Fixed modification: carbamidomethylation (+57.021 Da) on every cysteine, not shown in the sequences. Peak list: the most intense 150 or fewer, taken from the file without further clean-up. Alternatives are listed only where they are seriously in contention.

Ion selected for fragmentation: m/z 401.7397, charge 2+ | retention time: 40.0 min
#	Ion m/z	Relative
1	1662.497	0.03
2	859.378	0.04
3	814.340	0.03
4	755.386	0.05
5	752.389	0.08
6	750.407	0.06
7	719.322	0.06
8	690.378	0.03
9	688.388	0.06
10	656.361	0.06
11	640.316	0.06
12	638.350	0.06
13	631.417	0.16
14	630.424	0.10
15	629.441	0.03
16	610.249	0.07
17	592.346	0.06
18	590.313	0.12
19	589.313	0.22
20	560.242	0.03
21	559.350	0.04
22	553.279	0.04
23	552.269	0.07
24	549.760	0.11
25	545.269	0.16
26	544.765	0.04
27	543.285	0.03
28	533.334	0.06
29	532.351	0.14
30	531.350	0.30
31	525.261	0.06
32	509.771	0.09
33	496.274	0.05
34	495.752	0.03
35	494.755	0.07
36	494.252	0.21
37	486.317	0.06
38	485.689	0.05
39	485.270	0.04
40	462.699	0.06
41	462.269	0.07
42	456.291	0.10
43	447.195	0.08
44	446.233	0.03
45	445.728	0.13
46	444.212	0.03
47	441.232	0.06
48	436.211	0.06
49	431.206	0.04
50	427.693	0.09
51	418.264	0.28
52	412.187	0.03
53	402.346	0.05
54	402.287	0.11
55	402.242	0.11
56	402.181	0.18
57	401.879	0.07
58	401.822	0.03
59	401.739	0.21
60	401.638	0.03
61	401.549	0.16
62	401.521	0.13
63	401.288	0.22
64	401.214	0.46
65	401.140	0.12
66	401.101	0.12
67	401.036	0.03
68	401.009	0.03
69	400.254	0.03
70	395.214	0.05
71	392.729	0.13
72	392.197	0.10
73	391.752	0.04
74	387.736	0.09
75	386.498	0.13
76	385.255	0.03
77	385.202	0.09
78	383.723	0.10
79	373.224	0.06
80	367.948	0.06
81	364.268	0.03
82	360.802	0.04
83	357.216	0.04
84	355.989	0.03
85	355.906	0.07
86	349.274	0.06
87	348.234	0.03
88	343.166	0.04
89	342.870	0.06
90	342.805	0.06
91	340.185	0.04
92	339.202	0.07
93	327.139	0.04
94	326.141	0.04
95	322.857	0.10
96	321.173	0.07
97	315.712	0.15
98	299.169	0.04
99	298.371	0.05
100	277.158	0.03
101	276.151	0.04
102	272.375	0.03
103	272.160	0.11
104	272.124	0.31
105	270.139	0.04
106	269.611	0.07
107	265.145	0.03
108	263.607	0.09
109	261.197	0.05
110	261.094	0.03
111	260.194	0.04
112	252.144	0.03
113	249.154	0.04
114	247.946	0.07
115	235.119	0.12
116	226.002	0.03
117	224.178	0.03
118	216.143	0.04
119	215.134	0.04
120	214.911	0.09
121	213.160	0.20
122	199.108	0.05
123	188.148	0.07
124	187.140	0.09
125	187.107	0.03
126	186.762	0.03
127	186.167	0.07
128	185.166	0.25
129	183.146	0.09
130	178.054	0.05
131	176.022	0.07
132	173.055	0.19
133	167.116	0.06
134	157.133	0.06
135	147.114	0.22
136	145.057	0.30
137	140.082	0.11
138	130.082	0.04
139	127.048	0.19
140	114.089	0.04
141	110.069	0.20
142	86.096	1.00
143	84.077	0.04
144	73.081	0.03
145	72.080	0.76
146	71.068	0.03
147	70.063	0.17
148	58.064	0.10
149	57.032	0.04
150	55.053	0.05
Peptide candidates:
- GDVLSAIK - 0.95
PTMs: none; Elemental formula: C35H63N9O12; Error: +6.5 ppm; Matched intensity: 31%; Bond coverage: 6 of 7; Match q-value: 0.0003; Protein: Dihydrolipoamide acetyltransferase component of pyruvate dehydrogenase complex (L484_016821, W9SF29); Order not fixed by the main ion series: S5-A6
Peak assignments: [(72.080, "Imm-V"), (73.081, "Imm-V M+1"), (86.096, "Imm-L/I"), (147.114, "y1"), (173.055, "b2"), (260.194, "y2"), (272.124, "b3"), (272.160, "LSA internal"), (315.712, "y6 2+"), (357.216, "a4"), (373.224, "y7 2+"), (385.202, "b4"), (392.729, "parent-H2O 2+"), (400.254, "y4-H2O"), (401.739, "parent 2+"), (418.264, "y4"), (525.261, "b6-H2O"), (531.350, "y5"), (532.351, "y5 M+1"), (543.285, "b6"), (630.424, "y6"), (638.350, "b7-H2O"), (656.361, "b7")]

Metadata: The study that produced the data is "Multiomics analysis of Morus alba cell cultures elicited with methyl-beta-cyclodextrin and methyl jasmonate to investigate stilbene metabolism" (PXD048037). The sample analysed here came from Morus alba. Sample details: material: suspension culture cells; extract: total protein, phenol extraction, tryptic digest; time: 72 h. Digestion: trypsin. The mass spectrometer used was 6550 iFunnel Q-TOF LC/MS, with CID as the fragmentation method.